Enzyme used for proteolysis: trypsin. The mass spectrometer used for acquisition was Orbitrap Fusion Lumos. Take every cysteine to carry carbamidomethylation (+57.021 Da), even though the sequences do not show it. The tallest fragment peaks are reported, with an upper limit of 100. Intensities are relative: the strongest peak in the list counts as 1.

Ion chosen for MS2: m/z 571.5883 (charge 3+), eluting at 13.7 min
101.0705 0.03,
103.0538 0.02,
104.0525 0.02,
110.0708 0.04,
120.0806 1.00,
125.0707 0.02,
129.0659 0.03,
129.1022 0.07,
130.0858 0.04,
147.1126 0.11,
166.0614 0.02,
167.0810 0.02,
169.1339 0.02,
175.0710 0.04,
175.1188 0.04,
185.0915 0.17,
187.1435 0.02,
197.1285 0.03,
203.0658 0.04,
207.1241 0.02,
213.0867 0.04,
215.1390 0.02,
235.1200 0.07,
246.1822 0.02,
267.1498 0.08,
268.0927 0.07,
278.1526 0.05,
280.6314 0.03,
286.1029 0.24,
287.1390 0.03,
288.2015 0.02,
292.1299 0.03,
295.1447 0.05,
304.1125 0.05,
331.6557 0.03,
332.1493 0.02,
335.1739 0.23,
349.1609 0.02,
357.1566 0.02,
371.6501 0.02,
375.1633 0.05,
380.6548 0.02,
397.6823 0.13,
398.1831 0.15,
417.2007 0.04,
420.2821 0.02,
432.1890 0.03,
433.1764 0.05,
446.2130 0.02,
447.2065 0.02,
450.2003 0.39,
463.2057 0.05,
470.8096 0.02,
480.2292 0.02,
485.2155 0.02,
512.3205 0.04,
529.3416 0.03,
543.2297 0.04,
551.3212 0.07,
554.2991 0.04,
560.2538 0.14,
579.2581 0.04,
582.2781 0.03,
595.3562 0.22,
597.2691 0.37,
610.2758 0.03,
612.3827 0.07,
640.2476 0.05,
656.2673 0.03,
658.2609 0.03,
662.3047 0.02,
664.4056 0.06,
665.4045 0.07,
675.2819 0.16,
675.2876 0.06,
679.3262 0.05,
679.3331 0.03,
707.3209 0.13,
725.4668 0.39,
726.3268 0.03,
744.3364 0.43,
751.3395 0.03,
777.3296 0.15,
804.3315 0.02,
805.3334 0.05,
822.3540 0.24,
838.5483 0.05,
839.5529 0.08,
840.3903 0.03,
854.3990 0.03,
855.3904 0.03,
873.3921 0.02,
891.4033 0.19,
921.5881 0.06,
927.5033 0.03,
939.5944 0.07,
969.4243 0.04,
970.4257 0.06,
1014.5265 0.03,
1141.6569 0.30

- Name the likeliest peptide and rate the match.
  DPPHNNFFFFDGMK - near certain

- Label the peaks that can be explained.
  147.1126 [y1], 278.1526 [y2], 335.1739 [y3], 450.2003 [y4], 597.2691 [y5], 744.3364 [y6], 891.4033 [y7], 446.2130 [y7++], 213.0867 [b2], 675.2819 [b6], 822.3540 [b7], 969.4243 [b8], 485.2155 [b8++], 129.1022 [y1-H2O], 130.0858 [y1-NH3], 432.1890 [y4-H2O], 433.1764 [y4-NH3], 579.2581 [y5-H2O], 726.3268 [y6-H2O], 873.3921 [y7-H2O], 292.1299 [b3-H2O], 543.2297 [b5-H2O], 658.2609 [b6-NH3], 804.3315 [b7-H2O], 805.3334 [b7-NH3], 185.0915 [a2], 207.1241 [int PH-CO], 235.1200 [int PH], 267.1498 [int FF-CO], 295.1447 [int FF], 349.1609 [int PHN], 463.2057 [int PHNN], 560.2538 [int PPHNN], 610.2758 [int PHNNF], 707.3209 [int PPHNNF], 104.0525 [Imm-M], 110.0708 [Imm-H], 120.0806 [Imm-F]